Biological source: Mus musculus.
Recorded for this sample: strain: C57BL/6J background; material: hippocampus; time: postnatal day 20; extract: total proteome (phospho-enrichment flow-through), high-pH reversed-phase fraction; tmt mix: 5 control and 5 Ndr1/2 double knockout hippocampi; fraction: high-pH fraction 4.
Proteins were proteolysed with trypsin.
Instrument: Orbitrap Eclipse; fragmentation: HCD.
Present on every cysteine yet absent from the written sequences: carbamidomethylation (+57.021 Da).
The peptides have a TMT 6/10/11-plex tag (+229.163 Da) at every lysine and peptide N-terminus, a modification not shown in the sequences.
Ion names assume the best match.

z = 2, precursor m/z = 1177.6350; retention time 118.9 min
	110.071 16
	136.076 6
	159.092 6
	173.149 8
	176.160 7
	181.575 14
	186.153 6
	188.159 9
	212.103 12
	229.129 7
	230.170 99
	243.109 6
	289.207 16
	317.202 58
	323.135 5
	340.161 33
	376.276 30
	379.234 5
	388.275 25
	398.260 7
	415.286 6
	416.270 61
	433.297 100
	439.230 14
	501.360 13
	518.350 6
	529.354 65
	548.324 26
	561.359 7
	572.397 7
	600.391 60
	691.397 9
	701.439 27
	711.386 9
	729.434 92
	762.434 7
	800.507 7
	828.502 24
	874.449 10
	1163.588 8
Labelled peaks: [(376.28, "y1 +K"), (433.30, "y2 +G"), (548.32, "y3 +N[Deamidated]"), (711.39, "y4 +Y"), (874.45, "y5 +Y"), (317.20, "b1 +S"), (416.27, "b2 +V"), (529.35, "b3 +L"), (600.39, "b4 +A"), (729.43, "b5 +E"), (828.50, "b6 +V"), (415.29, "y2-H2O"), (398.26, "b2-H2O"), (289.21, "a1"), (388.28, "a2"), (501.36, "a3"), (572.40, "a4"), (701.44, "a5"), (800.51, "a6"), (212.10, "int. PN"), (243.11, "int. NQ"), (340.16, "int. PNQ"), (439.23, "int. VPNQ"), (136.08, "imm. Y"), (230.17, "cleaved tag")]
Suggested sequence: SVLAEVPNQVVDYYN[Deamidated]GK [0.99]
PTMs: deamidation on N15; Chemical formula: C101[13C]8H170N22[15N]2O33; Monoisotopic mass: 2353.2571 Da; Explained intensity: 87%; Organism: Mus musculus; Observed mass: 2353.255 Da